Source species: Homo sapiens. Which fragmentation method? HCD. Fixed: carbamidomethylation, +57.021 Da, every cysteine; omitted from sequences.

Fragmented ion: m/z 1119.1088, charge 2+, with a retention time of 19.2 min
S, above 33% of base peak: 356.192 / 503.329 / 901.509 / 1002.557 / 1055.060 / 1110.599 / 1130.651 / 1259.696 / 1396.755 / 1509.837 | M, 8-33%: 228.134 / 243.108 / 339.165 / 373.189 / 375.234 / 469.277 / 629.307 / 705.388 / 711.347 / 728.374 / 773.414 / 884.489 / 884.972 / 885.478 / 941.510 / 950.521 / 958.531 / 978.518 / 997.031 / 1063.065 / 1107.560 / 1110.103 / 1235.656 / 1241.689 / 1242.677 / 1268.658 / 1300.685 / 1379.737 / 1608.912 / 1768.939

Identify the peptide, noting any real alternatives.
LNQLCVLHEKTPVSDRVTK - 0.99

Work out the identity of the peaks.
b2 at 228.134 | internal NQ at 243.108 | b3-NH3 at 339.165 | b3 at 356.192 | internal LCV at 373.189 | b4 at 469.277 | y4 at 503.329 | b5 at 629.307 | y6 at 705.388 | b6-NH3 at 711.347 | b6 at 728.374 | y8-NH3 at 884.489 | y15++ at 884.972 | y15++ iso1 at 885.478 | y8 at 901.509 | y16++ at 941.510 | a8 at 950.521 | b8 at 978.518 | y17-NH3++ at 997.031 | y9 at 1002.557 | b9 at 1107.560 | prec-H2O++ at 1110.103 | prec-NH3++ at 1110.599 | y10 at 1130.651 | b10 at 1235.656 | y11-H2O at 1241.689 | y11-NH3 at 1242.677 | y11 at 1259.696 | y12-NH3 at 1379.737 | y12 at 1396.755 | y13 at 1509.837 | y14 at 1608.912 | y15 at 1768.939

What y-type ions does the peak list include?
y4, y6, y8, y9, y10, y11, y12, y13, y14, y15 and y16.